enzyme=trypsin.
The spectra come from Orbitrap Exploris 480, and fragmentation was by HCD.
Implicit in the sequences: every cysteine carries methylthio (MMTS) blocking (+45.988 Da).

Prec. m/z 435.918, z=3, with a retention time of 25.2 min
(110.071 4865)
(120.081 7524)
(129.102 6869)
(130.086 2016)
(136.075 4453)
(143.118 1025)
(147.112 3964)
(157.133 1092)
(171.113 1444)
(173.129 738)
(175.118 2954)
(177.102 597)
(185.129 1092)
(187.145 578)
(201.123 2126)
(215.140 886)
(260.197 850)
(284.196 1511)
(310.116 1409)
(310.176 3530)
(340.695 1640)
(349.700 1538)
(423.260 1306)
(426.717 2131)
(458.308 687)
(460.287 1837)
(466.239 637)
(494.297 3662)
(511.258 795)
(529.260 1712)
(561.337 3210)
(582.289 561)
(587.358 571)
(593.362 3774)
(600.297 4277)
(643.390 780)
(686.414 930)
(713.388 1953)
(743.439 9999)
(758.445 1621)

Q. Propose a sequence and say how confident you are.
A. KAVDDAIVALYK (near certain, 99%)

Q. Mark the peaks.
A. 129.102 y1-H2O, 130.086 y1-NH3, 136.075 Imm-Y, 147.112 y1, 284.196 int. AIV, 310.176 y2, 423.260 y3, 494.297 y4, 529.260 b5, 582.289 b6-H2O, 593.362 y5, 600.297 b6, 713.388 b7

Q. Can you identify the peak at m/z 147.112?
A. Peak m/z 147.112 -> y1: the last residue (K), charge 1+.